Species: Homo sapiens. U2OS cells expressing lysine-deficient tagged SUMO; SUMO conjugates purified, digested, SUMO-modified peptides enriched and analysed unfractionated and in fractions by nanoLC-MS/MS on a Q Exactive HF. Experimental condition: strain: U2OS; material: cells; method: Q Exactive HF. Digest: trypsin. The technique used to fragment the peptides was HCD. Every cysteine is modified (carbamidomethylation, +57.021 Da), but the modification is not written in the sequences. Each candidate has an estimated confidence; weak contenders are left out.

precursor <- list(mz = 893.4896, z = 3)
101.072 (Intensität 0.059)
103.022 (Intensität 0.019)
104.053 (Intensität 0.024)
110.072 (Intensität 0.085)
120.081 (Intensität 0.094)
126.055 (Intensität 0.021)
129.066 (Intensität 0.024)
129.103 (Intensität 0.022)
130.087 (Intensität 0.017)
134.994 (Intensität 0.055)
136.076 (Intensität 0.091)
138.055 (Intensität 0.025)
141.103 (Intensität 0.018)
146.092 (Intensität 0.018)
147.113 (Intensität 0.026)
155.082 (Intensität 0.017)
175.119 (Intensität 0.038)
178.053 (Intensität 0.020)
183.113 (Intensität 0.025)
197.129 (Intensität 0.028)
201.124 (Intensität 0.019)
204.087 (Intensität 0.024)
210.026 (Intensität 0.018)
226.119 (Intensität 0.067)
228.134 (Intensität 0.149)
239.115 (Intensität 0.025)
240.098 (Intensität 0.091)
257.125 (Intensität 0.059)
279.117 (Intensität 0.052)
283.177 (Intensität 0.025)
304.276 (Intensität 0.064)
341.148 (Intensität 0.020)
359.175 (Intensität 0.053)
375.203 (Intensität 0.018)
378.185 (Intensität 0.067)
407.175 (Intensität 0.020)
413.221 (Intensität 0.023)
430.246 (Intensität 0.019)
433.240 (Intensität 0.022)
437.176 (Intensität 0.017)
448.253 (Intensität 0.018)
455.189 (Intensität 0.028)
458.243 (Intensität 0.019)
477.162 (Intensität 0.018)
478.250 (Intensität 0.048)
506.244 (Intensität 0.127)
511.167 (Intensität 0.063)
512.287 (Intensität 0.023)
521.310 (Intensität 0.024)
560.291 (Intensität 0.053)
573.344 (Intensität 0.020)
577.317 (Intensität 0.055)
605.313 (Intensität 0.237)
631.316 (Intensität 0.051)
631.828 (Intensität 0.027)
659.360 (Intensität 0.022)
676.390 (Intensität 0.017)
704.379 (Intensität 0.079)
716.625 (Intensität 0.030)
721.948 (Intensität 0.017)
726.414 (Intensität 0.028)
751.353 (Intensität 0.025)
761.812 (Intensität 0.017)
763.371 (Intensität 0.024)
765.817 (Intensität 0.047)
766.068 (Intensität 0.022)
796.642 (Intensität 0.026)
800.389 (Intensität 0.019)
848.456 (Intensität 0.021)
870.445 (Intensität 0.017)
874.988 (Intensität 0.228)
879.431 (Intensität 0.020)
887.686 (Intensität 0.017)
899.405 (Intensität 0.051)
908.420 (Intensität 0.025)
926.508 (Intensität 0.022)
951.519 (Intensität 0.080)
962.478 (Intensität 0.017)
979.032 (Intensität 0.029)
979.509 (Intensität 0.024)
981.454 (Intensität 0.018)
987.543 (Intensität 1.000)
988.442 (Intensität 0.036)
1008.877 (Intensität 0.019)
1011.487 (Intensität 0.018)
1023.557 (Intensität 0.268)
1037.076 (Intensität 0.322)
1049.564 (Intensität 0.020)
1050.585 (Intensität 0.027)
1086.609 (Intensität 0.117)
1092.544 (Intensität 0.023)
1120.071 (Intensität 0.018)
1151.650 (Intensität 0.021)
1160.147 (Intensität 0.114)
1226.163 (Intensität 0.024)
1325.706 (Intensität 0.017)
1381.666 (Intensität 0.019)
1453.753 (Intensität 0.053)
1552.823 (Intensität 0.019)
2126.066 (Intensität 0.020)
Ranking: {"GAVMFVVPQPVVQSSKPPVVSPNGTR selected as M+1": 0.90}
Calculated monoisotopic mass: 2676.4421 Da
Intensity explained: 63%
Bond coverage: 13 of 25
Source protein: Krueppel-like factor 10 (KLF10, Q13118)
Species: Homo sapiens
Measured neutral mass: 2677.447 Da (M+1 peak)
Fragment assignments: 101.072 a2, 104.053 imm(M), 120.081 imm(F), 129.066 b2, 175.119 y1, 197.129 internal VP, 226.119 internal PQ, 228.134 b3, 279.117 internal MF, 359.175 b4, 378.185 internal VMF, 478.250 a5, 506.244 b5, 512.287 y10++, 521.310 internal PQPVV, 577.317 a6, 605.313 b6, 631.316 y6, 676.390 a7, 704.379 b7, 874.988 y17++, 926.508 y9, 979.032 y19-NH3++, 987.543 y19++, 1023.557 y10, 1037.076 y20++, 1086.609 y21++, 1151.650 y11, 1160.147 y22++, 1325.706 y13